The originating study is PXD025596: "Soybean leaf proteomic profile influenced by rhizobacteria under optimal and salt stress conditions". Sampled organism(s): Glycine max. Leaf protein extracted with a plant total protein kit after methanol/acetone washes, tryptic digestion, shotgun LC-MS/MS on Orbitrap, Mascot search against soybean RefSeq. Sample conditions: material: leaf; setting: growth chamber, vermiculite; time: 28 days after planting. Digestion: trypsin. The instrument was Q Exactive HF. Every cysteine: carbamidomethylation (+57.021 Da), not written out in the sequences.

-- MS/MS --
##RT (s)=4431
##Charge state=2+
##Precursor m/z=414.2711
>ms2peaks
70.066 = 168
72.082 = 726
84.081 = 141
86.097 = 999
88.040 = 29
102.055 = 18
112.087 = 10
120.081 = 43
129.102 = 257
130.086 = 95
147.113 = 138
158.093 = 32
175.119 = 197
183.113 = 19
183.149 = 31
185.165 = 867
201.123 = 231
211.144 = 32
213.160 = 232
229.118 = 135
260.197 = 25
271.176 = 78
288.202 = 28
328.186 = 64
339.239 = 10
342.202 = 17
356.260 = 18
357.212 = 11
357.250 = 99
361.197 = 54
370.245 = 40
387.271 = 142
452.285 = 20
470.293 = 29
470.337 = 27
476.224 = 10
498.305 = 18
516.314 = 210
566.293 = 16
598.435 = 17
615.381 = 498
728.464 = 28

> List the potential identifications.
VIVEVLR
How sure: 0.99

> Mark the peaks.
imm(V) (72.082) | imm(L/I) (86.097) | imm(E) (102.055) | imm(R-NH3) (112.087) | y1-NH3 (158.093) | y1 (175.119) | a2 (185.165) | int(VE-CO) (201.123) | b2 (213.160) | int(VE) (229.118) | y2-NH3 (271.176) | y2 (288.202) | int(VEV) (328.186) | int(IVE) (342.202) | y3-NH3 (370.245) | y3 (387.271) | y4-H2O (498.305) | y4 (516.314) | y5 (615.381) | y6 (728.464)